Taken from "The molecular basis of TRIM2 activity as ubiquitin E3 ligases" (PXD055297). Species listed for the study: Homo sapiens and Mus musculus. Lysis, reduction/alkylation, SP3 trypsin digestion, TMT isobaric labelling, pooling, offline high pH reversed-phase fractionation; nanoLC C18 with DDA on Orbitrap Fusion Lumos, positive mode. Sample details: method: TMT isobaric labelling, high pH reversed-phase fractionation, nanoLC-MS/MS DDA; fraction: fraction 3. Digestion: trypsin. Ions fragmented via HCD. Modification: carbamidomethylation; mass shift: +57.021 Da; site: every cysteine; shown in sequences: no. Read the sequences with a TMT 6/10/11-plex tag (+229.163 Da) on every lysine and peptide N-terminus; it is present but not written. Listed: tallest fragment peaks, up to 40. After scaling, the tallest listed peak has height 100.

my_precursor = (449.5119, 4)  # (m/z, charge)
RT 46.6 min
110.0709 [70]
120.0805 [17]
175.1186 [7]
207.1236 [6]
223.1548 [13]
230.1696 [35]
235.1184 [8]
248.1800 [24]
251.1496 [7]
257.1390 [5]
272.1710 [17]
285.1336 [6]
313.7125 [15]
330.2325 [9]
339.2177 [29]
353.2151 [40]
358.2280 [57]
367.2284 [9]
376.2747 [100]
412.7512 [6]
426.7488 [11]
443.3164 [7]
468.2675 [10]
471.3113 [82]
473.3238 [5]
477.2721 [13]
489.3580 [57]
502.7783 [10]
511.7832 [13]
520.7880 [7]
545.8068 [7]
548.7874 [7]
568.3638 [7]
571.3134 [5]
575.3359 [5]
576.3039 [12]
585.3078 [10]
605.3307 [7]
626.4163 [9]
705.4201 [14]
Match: QLPHFTSEHIK
Estimated probability: 99%
Molecular formula: C77[13C]8H133N19[15N]2O21
Calculated mass: 1794.0194 Da
Error: -0.5 ppm
Explained intensity: 84%
Bonds covered: 10 of 10
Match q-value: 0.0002
Stretches of unproven order: none
Annotation: 110.07 [immonium H]; 120.08 [immonium F]; 207.12 [PH-CO internal]; 223.15 [HI-CO internal]; 230.17 [tag ion]; 235.12 [PH internal]; 251.15 [HI internal]; 257.14 [HF-CO internal]; 285.13 [HF internal]; 313.71 [y3^2+]; 330.23 [a1]; 353.22 [b4^2+]; 358.23 [b1]; 376.27 [y1]; 426.75 [b5^2+]; 443.32 [a2]; 468.27 [b6-H2O^2+]; 471.31 [b2]; 477.27 [b6^2+]; 489.36 [y2]; 511.78 [b7-H2O^2+]; 520.79 [b7^2+]; 545.81 [y7^2+]; 568.36 [b3]; 576.30 [b8-H2O^2+]; 585.31 [b8^2+]; 605.33 [y8-H2O^2+]; 626.42 [y3]; 705.42 [b4]